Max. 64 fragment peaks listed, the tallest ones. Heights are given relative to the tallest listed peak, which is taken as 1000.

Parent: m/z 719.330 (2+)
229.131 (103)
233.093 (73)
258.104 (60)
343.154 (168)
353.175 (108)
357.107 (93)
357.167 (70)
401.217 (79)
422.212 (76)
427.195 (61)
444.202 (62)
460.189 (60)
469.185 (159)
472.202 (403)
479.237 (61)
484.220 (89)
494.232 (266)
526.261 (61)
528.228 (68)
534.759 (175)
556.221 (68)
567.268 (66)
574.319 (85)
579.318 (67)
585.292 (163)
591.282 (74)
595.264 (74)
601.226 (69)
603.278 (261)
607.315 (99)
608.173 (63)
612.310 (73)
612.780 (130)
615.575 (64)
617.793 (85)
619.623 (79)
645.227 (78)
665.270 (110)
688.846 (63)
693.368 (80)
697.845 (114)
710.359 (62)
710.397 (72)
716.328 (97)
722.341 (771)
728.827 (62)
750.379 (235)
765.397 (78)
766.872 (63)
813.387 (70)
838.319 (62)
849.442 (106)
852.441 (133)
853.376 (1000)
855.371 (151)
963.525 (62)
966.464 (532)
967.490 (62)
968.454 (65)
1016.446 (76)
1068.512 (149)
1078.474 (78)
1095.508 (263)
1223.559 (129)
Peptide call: DVQELMDIFGDR
Reliability: very strong, 99%
Mods: none; Molecular formula: C61H96N16O22S; Theoretical neutral mass: 1436.6606 Da; Intensity explained: 51%; Bond coverage: 7 of 11; Precursor neutral mass: 1436.645 Da
Assignments:
853.376: y7
722.341: y6
966.464: y8
472.202: b4
494.232: y4
1095.508: y9
603.278: y10-H2O++
343.154: b3
585.292: b5
1223.559: y10
607.315: y5
716.328: b6
1078.474: y9-NH3
567.268: b5-H2O
444.202: a4
427.195: y7++

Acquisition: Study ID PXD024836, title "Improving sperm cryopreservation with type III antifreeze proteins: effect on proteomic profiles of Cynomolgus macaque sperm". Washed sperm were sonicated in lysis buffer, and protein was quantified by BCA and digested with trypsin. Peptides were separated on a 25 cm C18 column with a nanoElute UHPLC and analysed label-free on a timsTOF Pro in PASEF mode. Sample details: organism: Macaca fascicularis; material: sperm. Enzyme: trypsin. The instrument was timsTOF Pro.